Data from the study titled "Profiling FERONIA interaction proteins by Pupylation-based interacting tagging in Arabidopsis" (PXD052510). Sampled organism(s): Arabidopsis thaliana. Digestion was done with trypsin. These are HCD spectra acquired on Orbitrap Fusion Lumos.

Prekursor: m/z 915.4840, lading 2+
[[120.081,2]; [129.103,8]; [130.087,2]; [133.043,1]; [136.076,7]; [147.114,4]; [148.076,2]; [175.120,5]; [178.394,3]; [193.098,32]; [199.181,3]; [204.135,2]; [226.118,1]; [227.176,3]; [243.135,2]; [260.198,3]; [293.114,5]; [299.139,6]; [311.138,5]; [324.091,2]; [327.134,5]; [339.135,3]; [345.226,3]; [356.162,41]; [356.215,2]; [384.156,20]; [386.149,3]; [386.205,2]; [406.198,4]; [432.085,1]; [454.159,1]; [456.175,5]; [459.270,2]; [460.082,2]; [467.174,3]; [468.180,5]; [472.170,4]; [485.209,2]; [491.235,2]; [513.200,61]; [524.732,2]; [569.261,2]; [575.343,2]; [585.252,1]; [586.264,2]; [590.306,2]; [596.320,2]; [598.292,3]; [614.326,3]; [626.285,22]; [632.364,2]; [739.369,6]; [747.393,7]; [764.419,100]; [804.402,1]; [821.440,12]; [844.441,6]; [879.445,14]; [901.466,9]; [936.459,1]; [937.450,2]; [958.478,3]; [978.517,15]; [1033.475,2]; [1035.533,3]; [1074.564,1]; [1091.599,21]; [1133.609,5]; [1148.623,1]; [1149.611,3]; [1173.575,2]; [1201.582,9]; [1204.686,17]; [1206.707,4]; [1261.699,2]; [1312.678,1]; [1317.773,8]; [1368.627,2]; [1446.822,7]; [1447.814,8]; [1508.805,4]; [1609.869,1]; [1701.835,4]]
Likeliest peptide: [+57.0215]-YYEIILVDPAHNAVR
Match probability: 90%
Other candidates: n/a
Formula: C84H128N22O24; Calculated monoisotopic mass: 1828.9472 Da; Matched intensity: 72%; Cleavages seen: 11 of 14; Neutral mass: 1828.953 Da
Explained peaks: 136.076 imm(Y) | 175.120 y1 | 193.098 a1 | 199.181 internal II-28 | 227.176 internal II | 243.135 internal EI | 293.114 internal YE | 345.226 y3 | 356.162 a2 | 384.156 b2 | 406.198 internal YEI | 459.270 y4 | 485.209 a3 | 491.235 internal PAHNA | 513.200 b3 | 590.306 internal PAHNAV | 598.292 a4 | 626.285 b4 | 739.369 b5 | 747.393 y7-17 | 764.419 y7 | 879.445 y8 | 978.517 y9 | 1074.564 y10-17 | 1091.599 y10 | 1204.686 y11 | 1317.773 y12 | 1446.822 y13 | 1447.814 y13 isotope | 1609.869 y14